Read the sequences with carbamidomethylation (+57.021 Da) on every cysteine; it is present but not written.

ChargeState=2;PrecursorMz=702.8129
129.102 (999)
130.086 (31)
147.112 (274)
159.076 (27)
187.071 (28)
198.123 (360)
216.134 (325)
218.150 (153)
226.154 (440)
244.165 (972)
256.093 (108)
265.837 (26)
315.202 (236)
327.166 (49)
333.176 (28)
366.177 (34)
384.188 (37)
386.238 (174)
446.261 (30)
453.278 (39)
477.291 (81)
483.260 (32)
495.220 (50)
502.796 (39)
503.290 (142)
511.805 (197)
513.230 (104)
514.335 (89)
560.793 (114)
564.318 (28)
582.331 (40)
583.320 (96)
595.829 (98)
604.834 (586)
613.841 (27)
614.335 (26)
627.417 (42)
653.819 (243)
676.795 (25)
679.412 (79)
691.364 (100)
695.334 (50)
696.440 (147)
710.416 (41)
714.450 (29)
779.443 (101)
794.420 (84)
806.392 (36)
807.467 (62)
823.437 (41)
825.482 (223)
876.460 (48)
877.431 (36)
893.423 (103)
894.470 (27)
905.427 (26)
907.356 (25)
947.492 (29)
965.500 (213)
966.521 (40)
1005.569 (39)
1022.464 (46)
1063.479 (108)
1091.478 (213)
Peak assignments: y1 147.112, y2 244.165, y3 315.202, y4 386.238, y5 514.335, y6 627.417, y7 794.420, b2 187.071, y1-H2O 129.102, y1-NH3 130.086, y2-H2O 226.154, y7-H3PO4 696.440, y8-H3PO4 825.482, y9-H3PO4++ 477.291, y10-H3PO4++ 560.793, b3-H3PO4 256.093, b4-H3PO4 384.188, b5-H3PO4 513.230, b10-H3PO4 1063.479, a2 159.076, p-H3PO4++ 653.819
Hits:
1. ADS(ph)KES(ph)LKAAPK - 0.99
Modified residues: phosphorylation on S3 and phosphorylation on S6 | Elemental formula: C53H95N15O25P2 | Theoretical neutral mass: 1403.6099 Da | Mass error: +1.0 ppm | Bonds covered: 8 of 11 | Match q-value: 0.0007 | Protein match: Microtubule-associated protein 1A (Map1a, Q9QYR6) | Taxon: Mus musculus | Order not fixed by the main ion series: A1-D2, S3-E5

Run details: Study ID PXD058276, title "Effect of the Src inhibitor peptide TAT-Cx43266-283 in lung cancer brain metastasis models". The sample derives from Mus musculus. Recorded for this sample: extract: phosphopeptides (titanium dioxide enrichment). For digestion, trypsin was used. Recorded on Q Exactive.